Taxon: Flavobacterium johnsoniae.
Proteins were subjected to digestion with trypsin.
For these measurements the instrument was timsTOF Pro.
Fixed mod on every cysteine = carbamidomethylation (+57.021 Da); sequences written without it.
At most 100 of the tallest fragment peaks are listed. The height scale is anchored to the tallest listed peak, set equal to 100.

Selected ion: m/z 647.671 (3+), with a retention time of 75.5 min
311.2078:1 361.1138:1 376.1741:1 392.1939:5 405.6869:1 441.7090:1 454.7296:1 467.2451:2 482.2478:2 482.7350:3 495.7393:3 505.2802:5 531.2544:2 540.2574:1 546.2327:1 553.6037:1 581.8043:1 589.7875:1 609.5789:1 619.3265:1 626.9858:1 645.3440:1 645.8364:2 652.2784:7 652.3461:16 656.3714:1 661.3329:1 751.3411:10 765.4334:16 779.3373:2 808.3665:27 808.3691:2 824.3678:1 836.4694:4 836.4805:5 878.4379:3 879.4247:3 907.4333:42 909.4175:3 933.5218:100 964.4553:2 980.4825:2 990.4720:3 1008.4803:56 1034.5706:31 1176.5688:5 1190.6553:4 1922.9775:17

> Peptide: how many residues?
Number of residues: 18.

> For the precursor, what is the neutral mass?
The expression (m/z − 1.00728) × 3 evaluates to 1939.991 Da.

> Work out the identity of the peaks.
  933.5218 y8
  1008.4803 b10
  907.4333 b9
  1034.5706 y9
  808.3665 b8
  765.4334 y6
  652.3461 y5
  751.3411 b7
  652.2784 b6
  1176.5688 b12
  505.2802 y4
  392.1939 y3
  836.4694 y7
  1190.6553 y11
  495.7393 b10-H2O++
  878.4379 y16++
  990.4720 b10-H2O
  980.4825 a10
  376.1741 b7++
  656.3714 int PALFIN

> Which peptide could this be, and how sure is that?
KGDGMYVGVTPALFINMK
Confidence: 99%
Close rivals: none

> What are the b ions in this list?
b6, b7, b8, b9, b10 and b12.

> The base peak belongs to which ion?
The peak at m/z 933.5218 belongs to y8, i.e. the last 8 residues (PALFINMK), charge 1+.

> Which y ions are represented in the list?
y3, y4, y5, y6, y7, y8, y9, y11 and y16.

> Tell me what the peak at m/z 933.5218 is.
m/z 933.5218: y8, the last 8 residues (PALFINMK), charge 1+.